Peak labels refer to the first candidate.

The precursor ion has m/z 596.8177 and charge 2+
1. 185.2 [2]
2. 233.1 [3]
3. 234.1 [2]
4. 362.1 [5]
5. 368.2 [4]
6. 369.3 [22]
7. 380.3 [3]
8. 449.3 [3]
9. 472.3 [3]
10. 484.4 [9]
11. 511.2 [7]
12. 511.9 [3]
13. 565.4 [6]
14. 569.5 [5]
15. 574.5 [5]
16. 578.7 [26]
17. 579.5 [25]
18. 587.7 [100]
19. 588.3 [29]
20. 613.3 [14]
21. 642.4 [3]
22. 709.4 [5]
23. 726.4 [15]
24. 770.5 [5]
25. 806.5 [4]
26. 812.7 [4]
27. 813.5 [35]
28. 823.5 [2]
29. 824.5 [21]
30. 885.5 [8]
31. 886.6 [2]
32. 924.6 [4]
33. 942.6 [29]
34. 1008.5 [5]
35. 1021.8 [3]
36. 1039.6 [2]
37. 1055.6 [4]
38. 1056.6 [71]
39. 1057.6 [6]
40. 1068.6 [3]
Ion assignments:
185.2 → y1
369.3 → y3
484.4 → y4
613.3 → y5
726.4 → y6
813.5 → y7
942.6 → y8
1056.6 → y9
380.3 → b3
824.5 → b7
1008.5 → b9
924.6 → y8-H2O
1039.6 → y9-NH3
233.1 → b2-H2O
449.3 → b4-H2O
806.5 → b7-H2O
587.7 → precursor-H2O^2+
1057.6 → y9 M+1
Sequence: K(+8)NESLEDALR(+10) (confidence 99%)
Modifications: a heavy SILAC label on K1 and a heavy SILAC label on R10 | Molecular formula: C36[13C]12H83N9[15N]6O19 | Calculated monoisotopic mass: 1191.6214 Da | Explained intensity: 69% | Protein's organism: Staphylococcus aureus | Observed mass: 1191.621 Da | Residues the ladder does not order: A8-L9

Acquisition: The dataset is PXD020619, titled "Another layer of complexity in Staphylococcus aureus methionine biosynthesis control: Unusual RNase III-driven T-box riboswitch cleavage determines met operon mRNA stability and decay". The sample originates from Staphylococcus aureus subsp. aureus str. Newman. Experimental condition: strain: Newman; material: cells; medium: chemically defined medium without methionine; treatment: methionine addition after methionine deprivation; dose: 10 mM methionine. Digestion enzyme: trypsin. Fragment m/z values are accurate only to about 0.5.